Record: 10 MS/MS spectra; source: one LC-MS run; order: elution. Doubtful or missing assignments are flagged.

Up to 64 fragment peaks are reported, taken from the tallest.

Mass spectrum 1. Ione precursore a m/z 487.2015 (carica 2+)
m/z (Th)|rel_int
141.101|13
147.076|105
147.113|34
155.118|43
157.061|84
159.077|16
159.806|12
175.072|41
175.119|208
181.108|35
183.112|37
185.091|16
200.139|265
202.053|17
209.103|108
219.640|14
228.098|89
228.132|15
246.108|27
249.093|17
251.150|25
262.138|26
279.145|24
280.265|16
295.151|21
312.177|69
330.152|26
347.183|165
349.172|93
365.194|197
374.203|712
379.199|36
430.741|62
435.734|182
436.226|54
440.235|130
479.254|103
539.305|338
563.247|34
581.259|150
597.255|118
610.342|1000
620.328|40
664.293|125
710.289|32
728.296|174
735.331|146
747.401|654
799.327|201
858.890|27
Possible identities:
1) SSAM[+15.9949]TMSDK	80%
2) SSAMTM[+15.9949]SDK	15%
Assignments for the first candidate:
y1	147.113
y2	262.138
y3	349.172
y5	581.259
y6	728.296
y7	799.327
b2	175.072
b3	246.108
y5-H2O	563.247
y6-CH4SO	664.293
y6-H2O	710.289
y7-CH4SO	735.331
b2-H2O	157.061
b3-H2O	228.098
a2	147.076

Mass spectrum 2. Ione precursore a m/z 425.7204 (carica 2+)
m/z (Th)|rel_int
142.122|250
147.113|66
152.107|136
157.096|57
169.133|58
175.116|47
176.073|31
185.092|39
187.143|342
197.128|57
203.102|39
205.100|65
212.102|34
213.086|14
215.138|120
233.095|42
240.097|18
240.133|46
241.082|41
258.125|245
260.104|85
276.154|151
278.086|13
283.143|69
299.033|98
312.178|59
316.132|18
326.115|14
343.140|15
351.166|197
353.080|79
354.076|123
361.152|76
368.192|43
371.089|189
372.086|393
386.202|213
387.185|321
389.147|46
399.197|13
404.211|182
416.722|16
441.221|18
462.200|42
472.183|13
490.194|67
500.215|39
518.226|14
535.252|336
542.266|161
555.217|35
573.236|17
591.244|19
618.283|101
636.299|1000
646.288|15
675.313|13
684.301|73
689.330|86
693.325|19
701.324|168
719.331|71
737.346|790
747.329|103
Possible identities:
1) LTTMQEK	99%
Assignments:
y1	147.113
y2	276.154
y3	404.211
y4	535.252
y5	636.299
y6	737.346
b2	215.138
y3-H2O	386.202
y3-NH3	387.185
y4-NH3	518.226
y5-H2O	618.283
y6-H2O	719.331
b2-H2O	197.128
a2	187.143
internal-TT-H2O	185.092
internal-TT	203.102
internal-TM-CO	205.100
internal-TM	233.095
internal-MQ	260.104
internal-TMQ-H2O	343.140
internal-TMQ	361.152
internal-MQE	389.147
internal-TTMQ	462.200
internal-TMQE	490.194

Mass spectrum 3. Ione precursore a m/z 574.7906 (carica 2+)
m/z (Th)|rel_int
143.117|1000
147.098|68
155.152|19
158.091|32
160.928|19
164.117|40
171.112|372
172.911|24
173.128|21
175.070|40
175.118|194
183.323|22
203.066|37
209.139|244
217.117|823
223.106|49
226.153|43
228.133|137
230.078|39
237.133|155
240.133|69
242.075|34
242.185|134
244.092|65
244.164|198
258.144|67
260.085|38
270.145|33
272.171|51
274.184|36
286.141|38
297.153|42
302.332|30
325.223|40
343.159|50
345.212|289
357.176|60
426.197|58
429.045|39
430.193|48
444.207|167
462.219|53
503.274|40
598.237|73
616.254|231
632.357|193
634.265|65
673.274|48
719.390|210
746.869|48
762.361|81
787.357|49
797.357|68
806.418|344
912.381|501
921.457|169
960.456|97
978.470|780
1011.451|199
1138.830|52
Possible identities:
1) GLGDSSSSLKPT	99%
Assignments:
y2	217.117
y3	345.212
y6	632.357
y7	719.390
y8	806.418
y9	921.457
y10	978.470
b2	171.112
b3	228.133
b4	343.159
b5	430.193
y10-H2O	960.456
b8-H2O	673.274
a2	143.117
internal-SS	175.070
internal-DS	203.066
internal-KP	226.153
internal-GDS-H2O	242.075
internal-LK	242.185
internal-GDS	260.085
internal-LGD	286.141

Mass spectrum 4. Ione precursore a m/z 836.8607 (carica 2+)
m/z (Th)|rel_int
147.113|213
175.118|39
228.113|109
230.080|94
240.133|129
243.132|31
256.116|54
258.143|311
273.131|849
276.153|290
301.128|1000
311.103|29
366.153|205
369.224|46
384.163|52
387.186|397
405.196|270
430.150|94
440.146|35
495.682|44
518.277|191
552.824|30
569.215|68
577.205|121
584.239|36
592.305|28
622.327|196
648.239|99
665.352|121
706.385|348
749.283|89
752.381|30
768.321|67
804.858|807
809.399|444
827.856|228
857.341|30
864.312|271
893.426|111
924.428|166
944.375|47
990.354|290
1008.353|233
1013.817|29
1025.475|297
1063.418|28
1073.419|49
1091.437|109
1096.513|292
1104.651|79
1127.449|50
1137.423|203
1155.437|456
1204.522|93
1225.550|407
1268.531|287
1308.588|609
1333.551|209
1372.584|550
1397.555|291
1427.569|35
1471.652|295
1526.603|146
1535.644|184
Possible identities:
1) HYM[+15.9949]EATDGSFIEEK	99%
Assignments:
y1	147.113
y2	276.153
y3	405.196
y4	518.277
y5	665.352
y6	752.381
y7	809.399
y8	924.428
y9	1025.475
y10	1096.513
y11	1225.550
y12	1372.584
y13	1535.644
y13++	768.321
b2	301.128
b4	577.205
b5	648.239
b6	749.283
b7	864.312
b9	1008.353
b10	1155.437
b11	1268.531
b12	1397.555
b13	1526.603
y2-H2O	258.143
y3-H2O	387.186
y12-CH4SO	1308.588
y13-CH4SO	1471.652
b3-CH4SO	384.163
b3-H2O	430.150
b5-CH4SO	584.239
b8-CH4SO	857.341
b9-H2O	990.354
b9-H2O++	495.682
b10-CH4SO	1091.437
b10-H2O	1137.423
b10-H2O++	569.215
b11-CH4SO	1204.522
a2	273.131
prec-CH4SO++	804.858
prec-H2O++	827.856
internal-IE	243.132
internal-YM[+15.9949]	311.103
internal-YM[+15.9949]E	440.146

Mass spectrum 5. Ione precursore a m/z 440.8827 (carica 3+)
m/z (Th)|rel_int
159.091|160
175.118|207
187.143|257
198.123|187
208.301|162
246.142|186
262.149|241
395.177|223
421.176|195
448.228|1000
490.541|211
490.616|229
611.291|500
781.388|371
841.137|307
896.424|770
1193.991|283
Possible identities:
1) VSTHDVAYWSR	99%
Assignments:
y1	175.118
y2	262.149
y3	448.228
y4	611.291
y6	781.388
y7	896.424
imm. W	159.091

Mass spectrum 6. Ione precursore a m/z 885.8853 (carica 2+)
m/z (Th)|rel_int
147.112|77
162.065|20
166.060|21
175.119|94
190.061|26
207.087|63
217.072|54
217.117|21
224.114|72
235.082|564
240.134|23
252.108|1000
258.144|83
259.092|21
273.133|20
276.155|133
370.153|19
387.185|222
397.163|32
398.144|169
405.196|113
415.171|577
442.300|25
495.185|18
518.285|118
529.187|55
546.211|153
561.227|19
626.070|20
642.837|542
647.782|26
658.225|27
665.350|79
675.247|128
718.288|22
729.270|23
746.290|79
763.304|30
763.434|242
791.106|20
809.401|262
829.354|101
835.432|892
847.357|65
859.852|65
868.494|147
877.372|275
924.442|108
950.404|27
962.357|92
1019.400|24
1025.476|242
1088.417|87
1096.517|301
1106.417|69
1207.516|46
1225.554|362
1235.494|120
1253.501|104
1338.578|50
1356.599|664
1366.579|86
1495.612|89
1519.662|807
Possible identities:
1) NHYMEATDGSFIEEK	99%
Assignments:
y1	147.112
y2	276.155
y3	405.196
y4	518.285
y5	665.350
y7	809.401
y9	1025.476
y10	1096.517
y11	1225.554
y12	1356.599
y13	1519.662
b2	252.108
b3	415.171
b4	546.211
b5	675.247
b6	746.290
b8	962.357
b10	1106.417
b12	1366.579
b13	1495.612
y2-H2O	258.144
y3-H2O	387.185
y12-H2O	1338.578
b2-NH3	235.082
b3-H2O	397.163
b3-NH3	398.144
b4-NH3	529.187
b5-NH3	658.225
b6-NH3	729.270
b10-H2O	1088.417
a2	224.114
prec-NH3++	877.372
internal-EE	259.092

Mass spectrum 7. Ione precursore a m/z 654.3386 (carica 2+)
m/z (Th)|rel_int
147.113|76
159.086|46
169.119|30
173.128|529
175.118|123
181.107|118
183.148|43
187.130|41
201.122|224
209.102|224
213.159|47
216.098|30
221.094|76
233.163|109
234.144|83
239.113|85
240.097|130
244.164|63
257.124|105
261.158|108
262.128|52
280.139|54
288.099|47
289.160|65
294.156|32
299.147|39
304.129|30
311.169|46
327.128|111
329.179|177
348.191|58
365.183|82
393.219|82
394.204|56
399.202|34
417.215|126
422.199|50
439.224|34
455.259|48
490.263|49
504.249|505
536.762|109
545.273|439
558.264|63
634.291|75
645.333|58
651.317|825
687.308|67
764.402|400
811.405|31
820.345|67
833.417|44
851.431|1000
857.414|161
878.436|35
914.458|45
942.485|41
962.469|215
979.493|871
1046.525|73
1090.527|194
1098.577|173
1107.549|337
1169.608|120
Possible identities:
1) SLQQSLFSQNR	99%
Assignments:
y1	175.118
y2	289.160
y3	417.215
y4	504.249
y5	651.317
y6	764.402
y7	851.431
y8	979.493
y9	1107.549
b2	201.122
b3	329.179
y5-NH3	634.291
y7-H2O	833.417
y8-NH3	962.469
y9-NH3	1090.527
y9-H2O++	545.273
b3-H2O	311.169
b4-H2O	439.224
a2	173.128
prec-H2O++	645.333
internal-QS	216.098
internal-LF-CO	233.163
internal-QQ	257.124
internal-LF	261.158
internal-SLF	348.191

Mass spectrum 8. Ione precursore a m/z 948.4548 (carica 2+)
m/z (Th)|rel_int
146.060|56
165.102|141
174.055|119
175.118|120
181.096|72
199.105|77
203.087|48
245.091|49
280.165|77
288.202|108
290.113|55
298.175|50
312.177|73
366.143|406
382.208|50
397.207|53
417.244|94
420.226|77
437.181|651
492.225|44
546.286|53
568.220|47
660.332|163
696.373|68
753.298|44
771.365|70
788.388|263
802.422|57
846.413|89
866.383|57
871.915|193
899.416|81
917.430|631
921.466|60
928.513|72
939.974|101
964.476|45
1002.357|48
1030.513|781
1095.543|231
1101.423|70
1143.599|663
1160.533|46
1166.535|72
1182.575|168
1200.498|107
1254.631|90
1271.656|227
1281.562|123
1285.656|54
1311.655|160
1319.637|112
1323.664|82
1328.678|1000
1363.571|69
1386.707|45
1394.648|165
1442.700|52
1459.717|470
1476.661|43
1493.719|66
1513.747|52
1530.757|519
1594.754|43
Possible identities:
1) FW[+31.9898]AMGQLLEQNEELR	90%
Assignments:
y1	175.118
y2	288.202
y3	417.244
y4	546.286
y5	660.332
y6	788.388
y7	917.430
y8	1030.513
y9	1143.599
y10	1271.656
y11	1328.678
y12	1459.717
y13	1530.757
b2	366.143
b3	437.181
b4	568.220
b6	753.298
b7	866.383
y6-NH3	771.365
y7-H2O	899.416
y10-NH3	1254.631
y11-NH3	1311.655
y12-NH3	1442.700
internal-W[+31.9898]A	290.113

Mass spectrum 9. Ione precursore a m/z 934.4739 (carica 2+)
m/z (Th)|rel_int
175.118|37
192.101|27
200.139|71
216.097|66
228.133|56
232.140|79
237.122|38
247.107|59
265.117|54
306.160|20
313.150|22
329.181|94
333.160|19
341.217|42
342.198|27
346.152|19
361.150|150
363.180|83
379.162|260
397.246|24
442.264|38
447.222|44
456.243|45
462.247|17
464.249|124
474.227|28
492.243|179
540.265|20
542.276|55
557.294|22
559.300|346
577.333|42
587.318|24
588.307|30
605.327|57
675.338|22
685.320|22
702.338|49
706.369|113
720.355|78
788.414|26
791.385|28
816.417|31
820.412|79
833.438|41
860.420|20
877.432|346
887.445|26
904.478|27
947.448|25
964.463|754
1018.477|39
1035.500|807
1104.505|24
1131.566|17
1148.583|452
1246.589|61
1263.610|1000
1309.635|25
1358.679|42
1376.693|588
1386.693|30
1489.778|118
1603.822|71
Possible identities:
1) YTNLLDLASGNFPVMGR	99%
Assignments:
y1	175.118
y2	232.140
y3	363.180
y4	462.247
y5	559.300
y6	706.369
y7	820.412
y8	877.432
y9	964.463
y10	1035.500
y11	1148.583
y12	1263.610
y13	1376.693
y14	1489.778
y15	1603.822
b2	265.117
b3	379.162
b4	492.243
b5	605.327
b6	720.355
b7	833.438
b8	904.478
b12	1309.635
y3-NH3	346.152
y5-NH3	542.276
y10-NH3	1018.477
y11-NH3	1131.566
y12-NH3	1246.589
y13-H2O	1358.679
b2-H2O	247.107
b3-H2O	361.150
b5-H2O	587.318
b6-H2O	702.338
b7-NH3	816.417
b8-NH3	887.445
a2	237.122
a4	464.249
a5	577.333
internal-NL-CO	200.139
internal-TN	216.097
internal-NL	228.133
internal-TNL	329.181
internal-NLL	341.217
internal-TNLL	442.264
internal-NLLD	456.243

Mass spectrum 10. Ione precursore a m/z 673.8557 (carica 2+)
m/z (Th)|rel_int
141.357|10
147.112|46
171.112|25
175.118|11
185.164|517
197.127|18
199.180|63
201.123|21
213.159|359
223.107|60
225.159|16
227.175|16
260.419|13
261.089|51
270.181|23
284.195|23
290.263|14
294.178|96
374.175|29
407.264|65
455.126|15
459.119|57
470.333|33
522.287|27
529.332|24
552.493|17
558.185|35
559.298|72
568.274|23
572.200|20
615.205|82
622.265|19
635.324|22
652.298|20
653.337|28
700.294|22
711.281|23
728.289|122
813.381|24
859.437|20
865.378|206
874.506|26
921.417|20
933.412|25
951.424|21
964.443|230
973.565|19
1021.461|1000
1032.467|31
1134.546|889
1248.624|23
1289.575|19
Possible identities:
1) VLLGVD[-18.0106]DMDIFK	30%
2) VILGVD[-18.0106]DMDIFK	30%
3) VLLGVDD[-18.0106]MDIFK	30%
Assignments for the first candidate:
y1	147.112
y2	294.178
y3	407.264
y4	522.287
y5	653.337
y7	865.378
y8	964.443
y9	1021.461
y10	1134.546
b2	213.159
y5-H2O	635.324
a2	185.164
internal-LG	171.112
internal-LL-CO	199.180
internal-LL	227.175
internal-LGV	270.181
internal-LLG	284.195
internal-D[-18.0106]DMD	459.119

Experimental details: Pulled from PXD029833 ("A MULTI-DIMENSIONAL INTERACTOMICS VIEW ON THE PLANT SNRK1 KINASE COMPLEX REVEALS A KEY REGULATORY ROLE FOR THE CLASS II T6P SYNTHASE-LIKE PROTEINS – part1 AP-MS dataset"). Sample origin: Arabidopsis thaliana. Cleaved with trypsin.